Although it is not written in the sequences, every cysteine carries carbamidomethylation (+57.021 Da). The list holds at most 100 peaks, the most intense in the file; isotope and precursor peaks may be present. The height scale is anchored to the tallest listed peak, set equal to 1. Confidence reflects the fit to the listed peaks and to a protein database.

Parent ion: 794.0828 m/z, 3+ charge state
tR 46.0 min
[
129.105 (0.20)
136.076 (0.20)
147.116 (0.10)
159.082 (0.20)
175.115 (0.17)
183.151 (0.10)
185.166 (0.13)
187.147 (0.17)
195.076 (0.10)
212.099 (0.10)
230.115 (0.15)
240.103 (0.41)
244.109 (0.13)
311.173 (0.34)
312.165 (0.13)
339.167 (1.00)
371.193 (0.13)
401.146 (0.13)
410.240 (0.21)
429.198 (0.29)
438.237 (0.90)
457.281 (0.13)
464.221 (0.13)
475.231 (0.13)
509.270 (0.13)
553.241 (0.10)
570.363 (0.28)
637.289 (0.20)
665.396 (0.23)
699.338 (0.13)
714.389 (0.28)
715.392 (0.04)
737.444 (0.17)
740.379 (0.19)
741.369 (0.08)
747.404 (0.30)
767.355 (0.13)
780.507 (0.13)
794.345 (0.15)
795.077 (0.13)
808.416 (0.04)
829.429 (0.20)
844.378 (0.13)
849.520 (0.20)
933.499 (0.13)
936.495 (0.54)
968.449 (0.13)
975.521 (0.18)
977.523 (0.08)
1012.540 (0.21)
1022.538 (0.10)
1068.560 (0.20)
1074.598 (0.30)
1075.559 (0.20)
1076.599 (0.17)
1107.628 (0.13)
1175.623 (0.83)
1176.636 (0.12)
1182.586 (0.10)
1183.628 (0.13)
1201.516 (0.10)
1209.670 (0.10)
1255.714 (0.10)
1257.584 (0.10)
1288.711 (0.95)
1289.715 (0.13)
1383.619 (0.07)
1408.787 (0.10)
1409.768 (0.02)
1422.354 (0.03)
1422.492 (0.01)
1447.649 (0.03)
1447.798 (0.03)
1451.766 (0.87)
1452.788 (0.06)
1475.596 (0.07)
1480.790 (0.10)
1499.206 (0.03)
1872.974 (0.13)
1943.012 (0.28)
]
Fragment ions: 747.404 is y7 | 975.521 is y9 | 1074.598 is y10 | 1175.623 is y11 | 1288.711 is y12 | 1451.766 is y13 | 936.495 is y17++ | 1943.012 is y18 | 714.389 is y20+++ | 240.103 is b2 | 339.167 is b3 | 438.237 is b4 | 509.270 is b5 | 829.429 is y8-NH3 | 1012.540 is y19-H2O++ | 212.099 is a2 | 311.173 is a3 | 410.240 is a4 | 230.115 is internal AGT | 136.076 is Y immonium | 1176.636 is y11 13C | 1289.715 is y12 13C
Call: (-17.03)-QQVVAGTVYYITVEVTEGGQKK
Chance of being right: 0.90
Close rivals: -
Chemical formula: C107H170N26O35; Mass error: -2.4 ppm; Protein: Cysteine proteinase inhibitor (E5676_scaffold16G00640, A0A5A7UKU2); Measured neutral mass: 2379.227 Da; Order not shown by the fragments: Q1-Q2, G6-Y9, E14-V15, T16-K22

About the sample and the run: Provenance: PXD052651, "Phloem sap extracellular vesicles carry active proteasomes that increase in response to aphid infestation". This sample is of Cucumis melo var. momordica origin. The study characterises the proteome of extracellular vesicles isolated from melon phloem sap and asks how it changes in response to aphid infestation. Vesicle samples from aphid-infested and non-infested plants were analysed; each run holds two pooled samples, with two runs per condition. Sample conditions: material: phloem sap extracellular vesicles. Protease: trypsin. MS used: TripleTOF 5600.